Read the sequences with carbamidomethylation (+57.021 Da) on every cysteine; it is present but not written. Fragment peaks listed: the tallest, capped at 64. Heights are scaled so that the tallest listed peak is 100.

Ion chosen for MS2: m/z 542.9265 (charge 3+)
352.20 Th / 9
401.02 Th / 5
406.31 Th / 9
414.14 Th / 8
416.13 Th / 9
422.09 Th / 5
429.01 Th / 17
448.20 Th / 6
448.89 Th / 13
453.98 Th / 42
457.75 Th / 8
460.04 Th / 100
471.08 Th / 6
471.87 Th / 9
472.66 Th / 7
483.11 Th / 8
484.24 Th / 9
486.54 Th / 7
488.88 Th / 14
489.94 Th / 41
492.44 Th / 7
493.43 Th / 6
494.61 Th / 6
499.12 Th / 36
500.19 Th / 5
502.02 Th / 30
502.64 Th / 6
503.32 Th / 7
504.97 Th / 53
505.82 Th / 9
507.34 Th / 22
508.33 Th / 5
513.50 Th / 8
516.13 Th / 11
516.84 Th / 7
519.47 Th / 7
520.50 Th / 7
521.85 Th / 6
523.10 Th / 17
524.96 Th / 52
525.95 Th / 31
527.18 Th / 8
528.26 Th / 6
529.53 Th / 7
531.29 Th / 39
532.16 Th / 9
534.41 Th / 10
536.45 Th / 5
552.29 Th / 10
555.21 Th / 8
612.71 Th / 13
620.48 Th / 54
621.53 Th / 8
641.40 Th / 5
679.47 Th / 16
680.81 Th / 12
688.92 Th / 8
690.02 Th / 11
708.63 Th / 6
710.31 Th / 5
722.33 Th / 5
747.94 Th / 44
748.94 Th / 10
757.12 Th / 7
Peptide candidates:
1) YSHHVASHRPQGHN - 0.99
Chemical formula: C69H99N27O20
Precursor error: +1.0 ppm
Organism: Mus musculus
Peptide ends: one end was not made by the enzyme
Residues whose order the peaks leave open: Y1-H3, H4-R9, P10-G12
Interpreted peaks:
352.20 Th / 9 ?
401.02 Th / 5 ?
406.31 Th / 9 ?
414.14 Th / 8 ?
416.13 Th / 9 ?
422.09 Th / 5 ?
429.01 Th / 17 ?
448.20 Th / 6 ?
448.89 Th / 13 ?
453.98 Th / 42 ?
457.75 Th / 8 ?
460.04 Th / 100 b8++ or y12+++
471.08 Th / 6 ?
471.87 Th / 9 ?
472.66 Th / 7 ?
483.11 Th / 8 ?
484.24 Th / 9 ?
486.54 Th / 7 ?
488.88 Th / 14 ?
489.94 Th / 41 ?
492.44 Th / 7 ?
493.43 Th / 6 ?
494.61 Th / 6 ?
499.12 Th / 36 b13+++
500.19 Th / 5 ?
502.02 Th / 30 ?
502.64 Th / 6 ?
503.32 Th / 7 ?
504.97 Th / 53 ?
505.82 Th / 9 ?
507.34 Th / 22 ?
508.33 Th / 5 ?
513.50 Th / 8 ?
516.13 Th / 11 ?
516.84 Th / 7 ?
519.47 Th / 7 ?
520.50 Th / 7 ?
521.85 Th / 6 ?
523.10 Th / 17 ?
524.96 Th / 52 ?
525.95 Th / 31 ?
527.18 Th / 8 ?
528.26 Th / 6 ?
529.53 Th / 7 ?
531.29 Th / 39 ?
532.16 Th / 9 ?
534.41 Th / 10 ?
536.45 Th / 5 ?
552.29 Th / 10 y5+
555.21 Th / 8 ?
612.71 Th / 13 ?
620.48 Th / 54 y11++
621.53 Th / 8 ?
641.40 Th / 5 ?
679.47 Th / 16 b12++
680.81 Th / 12 ?
688.92 Th / 8 ?
690.02 Th / 11 ?
708.63 Th / 6 ?
710.31 Th / 5 ?
722.33 Th / 5 ?
747.94 Th / 44 b13++
748.94 Th / 10 ?
757.12 Th / 7 ?

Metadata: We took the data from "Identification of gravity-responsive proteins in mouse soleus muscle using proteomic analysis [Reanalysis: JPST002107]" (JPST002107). Origin (species): Mus musculus. enzyme=trypsin. Acquired on LTQ Orbitrap Elite with CID. Fragment masses are of low resolution, good to about 0.5 m/z.